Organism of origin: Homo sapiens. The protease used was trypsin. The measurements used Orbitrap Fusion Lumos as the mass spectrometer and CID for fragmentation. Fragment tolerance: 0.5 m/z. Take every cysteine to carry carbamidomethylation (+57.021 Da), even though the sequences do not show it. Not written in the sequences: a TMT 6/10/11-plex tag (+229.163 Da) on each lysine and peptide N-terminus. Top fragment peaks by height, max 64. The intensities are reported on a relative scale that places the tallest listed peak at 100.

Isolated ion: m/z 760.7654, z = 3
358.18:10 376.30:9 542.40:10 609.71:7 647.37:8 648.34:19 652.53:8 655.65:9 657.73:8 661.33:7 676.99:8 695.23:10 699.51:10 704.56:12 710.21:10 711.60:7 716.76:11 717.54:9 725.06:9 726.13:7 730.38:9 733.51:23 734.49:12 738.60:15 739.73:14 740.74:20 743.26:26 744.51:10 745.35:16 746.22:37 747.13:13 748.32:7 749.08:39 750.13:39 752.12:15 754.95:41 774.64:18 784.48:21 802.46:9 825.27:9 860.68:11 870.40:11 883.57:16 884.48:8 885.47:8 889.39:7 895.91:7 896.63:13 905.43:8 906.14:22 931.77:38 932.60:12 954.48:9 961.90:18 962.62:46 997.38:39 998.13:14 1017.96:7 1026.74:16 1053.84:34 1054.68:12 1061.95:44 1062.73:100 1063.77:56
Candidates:
1. QLALEVIVTLSETAAAMLR with a sodium ion in place of a proton (+21.982 Da); the site is not settled	low
Precursor neutral mass: 2279.274 Da
Fragment ions: b1 = 358.18, b3 = 542.40, b10^2 or b4 = 655.65, y7 = 733.51, y7 iso1 = 734.49, y14^2 = 749.08, precursor-H2O^3 = 754.95, b12^2 = 774.64, b5 = 784.48, b13^2 = 825.27, b14^2 = 860.68, b6 = 883.57, b15^2 = 895.91, y17^2 = 905.43, b16^2 = 931.77, b17^2 = 997.38, b18^2 = 1053.84